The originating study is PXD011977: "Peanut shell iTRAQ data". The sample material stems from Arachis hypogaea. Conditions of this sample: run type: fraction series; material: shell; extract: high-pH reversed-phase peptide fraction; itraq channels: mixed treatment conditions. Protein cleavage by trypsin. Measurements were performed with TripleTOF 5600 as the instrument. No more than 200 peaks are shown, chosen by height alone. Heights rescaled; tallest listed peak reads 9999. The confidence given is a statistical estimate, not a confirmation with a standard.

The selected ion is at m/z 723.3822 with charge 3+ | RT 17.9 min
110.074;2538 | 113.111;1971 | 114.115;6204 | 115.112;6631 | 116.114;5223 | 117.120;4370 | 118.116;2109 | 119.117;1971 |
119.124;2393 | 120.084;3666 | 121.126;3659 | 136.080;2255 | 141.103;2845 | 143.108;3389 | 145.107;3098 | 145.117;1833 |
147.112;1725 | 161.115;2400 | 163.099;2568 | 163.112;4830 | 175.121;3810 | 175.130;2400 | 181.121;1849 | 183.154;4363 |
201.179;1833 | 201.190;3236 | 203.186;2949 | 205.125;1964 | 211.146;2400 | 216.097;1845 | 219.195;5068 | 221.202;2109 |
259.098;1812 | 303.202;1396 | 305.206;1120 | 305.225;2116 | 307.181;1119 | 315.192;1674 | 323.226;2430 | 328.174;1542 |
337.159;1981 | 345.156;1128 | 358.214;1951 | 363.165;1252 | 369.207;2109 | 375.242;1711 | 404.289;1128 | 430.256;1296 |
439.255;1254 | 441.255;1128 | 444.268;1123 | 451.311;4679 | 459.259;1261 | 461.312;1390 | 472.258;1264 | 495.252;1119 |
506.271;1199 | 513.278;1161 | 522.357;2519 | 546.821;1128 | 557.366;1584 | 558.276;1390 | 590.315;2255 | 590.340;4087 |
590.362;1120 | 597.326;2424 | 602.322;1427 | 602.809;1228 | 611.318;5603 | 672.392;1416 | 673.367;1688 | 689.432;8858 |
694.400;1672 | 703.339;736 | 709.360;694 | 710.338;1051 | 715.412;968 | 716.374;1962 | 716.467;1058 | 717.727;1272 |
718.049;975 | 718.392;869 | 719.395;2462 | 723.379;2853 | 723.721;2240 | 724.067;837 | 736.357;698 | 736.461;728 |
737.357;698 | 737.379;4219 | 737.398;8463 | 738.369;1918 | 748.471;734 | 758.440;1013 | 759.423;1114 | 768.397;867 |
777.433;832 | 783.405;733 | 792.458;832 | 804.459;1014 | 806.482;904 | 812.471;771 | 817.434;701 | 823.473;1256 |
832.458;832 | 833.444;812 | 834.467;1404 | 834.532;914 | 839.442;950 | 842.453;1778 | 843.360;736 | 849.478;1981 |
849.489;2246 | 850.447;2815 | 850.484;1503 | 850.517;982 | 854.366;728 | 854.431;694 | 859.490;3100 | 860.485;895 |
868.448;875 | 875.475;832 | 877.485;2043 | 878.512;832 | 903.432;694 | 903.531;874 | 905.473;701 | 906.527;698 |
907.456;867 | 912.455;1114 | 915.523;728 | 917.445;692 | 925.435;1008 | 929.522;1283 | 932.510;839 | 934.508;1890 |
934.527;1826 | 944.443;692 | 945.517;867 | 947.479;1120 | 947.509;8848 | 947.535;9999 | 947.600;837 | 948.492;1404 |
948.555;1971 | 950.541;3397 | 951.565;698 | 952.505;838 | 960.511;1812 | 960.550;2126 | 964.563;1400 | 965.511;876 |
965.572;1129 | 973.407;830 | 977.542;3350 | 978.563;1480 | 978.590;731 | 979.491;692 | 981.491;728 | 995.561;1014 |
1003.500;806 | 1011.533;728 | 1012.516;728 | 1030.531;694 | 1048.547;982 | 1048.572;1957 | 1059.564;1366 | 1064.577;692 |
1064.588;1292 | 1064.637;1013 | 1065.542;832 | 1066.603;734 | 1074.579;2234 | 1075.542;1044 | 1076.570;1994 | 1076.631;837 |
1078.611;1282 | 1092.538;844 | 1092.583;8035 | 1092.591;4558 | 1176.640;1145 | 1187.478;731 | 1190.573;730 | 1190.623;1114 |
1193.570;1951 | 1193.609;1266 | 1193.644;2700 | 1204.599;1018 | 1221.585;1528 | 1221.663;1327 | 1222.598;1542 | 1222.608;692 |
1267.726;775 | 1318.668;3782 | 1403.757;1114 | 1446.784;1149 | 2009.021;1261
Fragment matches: 175.121 = y1 +R, 375.242 = y3 +VT, 590.315 = y5 +TN, 737.398 = y6 +F, 369.207 = y6^2, 947.535 = y8 +PL, 1076.570 = y9 +E, 1190.623 = y10 +N, 854.431 = y15^2, 461.312 = b1 +(itraq8)-R, 689.432 = b3 +LD, 439.255 = b5^2 +ST, 978.563 = b6 +T, 1092.591 = b7 +N, 611.318 = b8^2 +E, 1318.668 = b9 +P, 358.214 = y3-17, 472.258 = y4-17, 719.395 = y6-18, 832.458 = y7-18, 833.444 = y7-17, 929.522 = y8-18, 1059.564 = y9-17, 557.366 = b2-17, 672.392 = b3-17, 758.440 = b4-18, 759.423 = b4-17, 859.490 = b5-18, 430.256 = b5-18^2, 960.550 = b6-18, 1074.579 = b7-18, 1204.599 = b8-17, 602.322 = b8-18^2, 602.809 = b8-17^2, 717.727 = parent-17^3, 345.156 = int FTN-18, 363.165 = int FTN, 459.259 = int PLFT, 113.111 = tag reporter, 114.115 = tag reporter, 115.112 = tag reporter, 116.114 = tag reporter, 117.120 = tag reporter, 118.116 = tag reporter, 119.117 = tag reporter, 860.485 = b5-18 isotope
Candidate sequences:
1. (itraq8)-RLDSTTNEPLFTNVTR (near certain)
Mods: an iTRAQ 8-plex tag on the N-terminus; Precursor error: -13.5 ppm; Intensity explained: 33%; Cleavages seen: 11 of 15; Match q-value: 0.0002; Residues the ladder does not order: L2-D3, S4-T5, T12-N13, V14-T15